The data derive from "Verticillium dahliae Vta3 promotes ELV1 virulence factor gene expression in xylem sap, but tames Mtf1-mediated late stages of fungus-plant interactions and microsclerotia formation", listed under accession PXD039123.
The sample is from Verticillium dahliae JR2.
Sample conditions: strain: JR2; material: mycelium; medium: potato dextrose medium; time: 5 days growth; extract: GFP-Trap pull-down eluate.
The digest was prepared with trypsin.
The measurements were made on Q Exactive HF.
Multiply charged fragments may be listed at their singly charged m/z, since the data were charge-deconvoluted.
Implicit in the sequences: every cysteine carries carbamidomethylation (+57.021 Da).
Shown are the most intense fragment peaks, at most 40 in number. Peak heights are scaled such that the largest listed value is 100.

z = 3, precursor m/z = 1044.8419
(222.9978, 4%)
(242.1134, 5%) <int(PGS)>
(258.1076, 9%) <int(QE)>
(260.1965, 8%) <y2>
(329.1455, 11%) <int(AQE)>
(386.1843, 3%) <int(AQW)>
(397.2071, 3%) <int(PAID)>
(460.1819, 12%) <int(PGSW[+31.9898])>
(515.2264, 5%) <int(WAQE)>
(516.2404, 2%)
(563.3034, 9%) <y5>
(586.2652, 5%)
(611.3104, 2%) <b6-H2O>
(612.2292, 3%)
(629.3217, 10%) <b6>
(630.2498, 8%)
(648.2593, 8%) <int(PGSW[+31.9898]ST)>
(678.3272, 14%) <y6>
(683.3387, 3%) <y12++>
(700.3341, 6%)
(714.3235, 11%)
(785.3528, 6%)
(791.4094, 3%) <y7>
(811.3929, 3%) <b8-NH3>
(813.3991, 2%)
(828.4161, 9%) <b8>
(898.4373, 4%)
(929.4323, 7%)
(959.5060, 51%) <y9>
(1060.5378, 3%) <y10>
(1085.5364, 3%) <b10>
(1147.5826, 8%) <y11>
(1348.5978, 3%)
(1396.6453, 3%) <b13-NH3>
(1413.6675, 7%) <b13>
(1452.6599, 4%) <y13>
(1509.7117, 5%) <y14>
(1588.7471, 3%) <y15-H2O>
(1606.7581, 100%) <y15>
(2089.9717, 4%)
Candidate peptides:
1. LSNSQVAQWAQEAIPGSW[+31.9898]STPAIDSSELK - 85%
2. another sequence or form - 15%
Chemical formula: C136H210N36O49
Calculated monoisotopic mass: 3131.5047 Da
Precursor error: -0.3 ppm
Matched intensity: 82%
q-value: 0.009
Neutral mass: 3131.504 Da